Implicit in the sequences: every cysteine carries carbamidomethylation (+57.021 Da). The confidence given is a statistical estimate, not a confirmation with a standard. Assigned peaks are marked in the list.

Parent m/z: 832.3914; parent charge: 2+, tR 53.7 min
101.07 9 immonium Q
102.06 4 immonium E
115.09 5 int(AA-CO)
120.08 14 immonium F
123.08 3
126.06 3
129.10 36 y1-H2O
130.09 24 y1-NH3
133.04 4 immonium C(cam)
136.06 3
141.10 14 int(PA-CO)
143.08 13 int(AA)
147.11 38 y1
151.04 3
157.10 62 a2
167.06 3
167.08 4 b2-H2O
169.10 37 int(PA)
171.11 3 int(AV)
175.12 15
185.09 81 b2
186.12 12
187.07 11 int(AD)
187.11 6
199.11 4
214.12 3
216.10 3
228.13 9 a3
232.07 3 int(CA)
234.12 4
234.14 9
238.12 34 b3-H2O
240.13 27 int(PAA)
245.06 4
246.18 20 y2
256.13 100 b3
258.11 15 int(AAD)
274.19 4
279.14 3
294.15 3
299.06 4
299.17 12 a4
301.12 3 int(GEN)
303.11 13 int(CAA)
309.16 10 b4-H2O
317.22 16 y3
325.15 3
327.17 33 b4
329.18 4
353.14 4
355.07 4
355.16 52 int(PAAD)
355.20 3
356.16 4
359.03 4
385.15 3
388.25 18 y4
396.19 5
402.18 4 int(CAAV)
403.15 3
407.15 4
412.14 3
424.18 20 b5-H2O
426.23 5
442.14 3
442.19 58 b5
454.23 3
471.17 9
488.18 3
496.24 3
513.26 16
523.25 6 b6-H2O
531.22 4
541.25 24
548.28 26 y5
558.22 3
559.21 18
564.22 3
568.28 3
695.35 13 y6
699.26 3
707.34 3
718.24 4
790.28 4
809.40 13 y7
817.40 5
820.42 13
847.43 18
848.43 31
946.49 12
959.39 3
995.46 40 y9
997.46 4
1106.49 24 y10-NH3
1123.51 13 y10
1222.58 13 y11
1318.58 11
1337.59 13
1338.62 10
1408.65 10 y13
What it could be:
1. SPAADVQGENFCAAVK [99%]
Mods: only the fixed ones; Calculated monoisotopic mass: 1662.7672 Da; Precursor mass error: +0.6 ppm; Protein match: Leukocyte immunoglobulin-like receptor subfamily B member 4 (LILRB4, Q8NHJ6); Residues: 319-334; Taxon: Homo sapiens; Precursor neutral mass: 1662.768 Da; Residues the ladder does not order: S1-P2, G8-E9

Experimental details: This sample is of Homo sapiens origin. The sample: material: primary macrophages; treatment: influenza A virus infection (H3N2 Udorn); time: 6 h; extract: phosphopeptide enrichment (iron affinity); method: Q Exactive positive DDA top10 HCD, 110 min gradient. Fragmentation used: HCD.